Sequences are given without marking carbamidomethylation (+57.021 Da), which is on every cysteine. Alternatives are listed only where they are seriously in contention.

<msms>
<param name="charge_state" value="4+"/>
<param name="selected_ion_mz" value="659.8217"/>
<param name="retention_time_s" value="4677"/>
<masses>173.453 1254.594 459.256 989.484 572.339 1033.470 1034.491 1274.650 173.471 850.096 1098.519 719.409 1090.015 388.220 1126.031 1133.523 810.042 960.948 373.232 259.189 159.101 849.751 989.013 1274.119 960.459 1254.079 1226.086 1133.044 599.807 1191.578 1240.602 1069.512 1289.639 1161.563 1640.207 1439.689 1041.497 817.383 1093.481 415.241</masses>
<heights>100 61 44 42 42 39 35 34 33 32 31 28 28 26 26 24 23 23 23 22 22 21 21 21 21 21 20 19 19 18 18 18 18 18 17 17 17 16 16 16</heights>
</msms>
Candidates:
* LGEAALFSESGVCTEPEERGQGGKK	0.90
PTMs: only the fixed ones
Chemical formula: C110H178N32O41S
Calculated monoisotopic mass: 2635.2548 Da
Mass error: +1.1 ppm
Explained intensity: 30%
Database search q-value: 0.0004
Neutral mass: 2635.258 Da
Residues the ladder does not order: L1-G2, E3-A4, S8-T14, E15-Q21
Fragment ions: 259.189 [z(2)] | 373.232 [z(4)] | 388.220 [c(4)] | 459.256 [c(5)] | 572.339 [c(6)] | 599.807 [z(11)(2+)] | 719.409 [c(7)] | 817.383 [z(23)(3+)] | 1033.470 [z(19)(2+)] | 1090.015 [z(20)(2+)] | 1254.079 [c(24)(2+)] | 1439.689 [c(14)]

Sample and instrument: Sampled organism(s): Mus musculus. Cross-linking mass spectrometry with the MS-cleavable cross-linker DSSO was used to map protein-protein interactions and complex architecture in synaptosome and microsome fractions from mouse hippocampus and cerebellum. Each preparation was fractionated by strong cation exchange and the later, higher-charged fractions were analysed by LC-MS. Sample conditions: run type: fraction series; strain: C57BL/6; material: cerebellum; extract: synaptosome fraction; treatment: DSSO cross-linking; fraction: SCX fraction 17. Digest: trypsin. Tandem mass spectra were obtained on LTQ Orbitrap Elite by means of ETD fragmentation.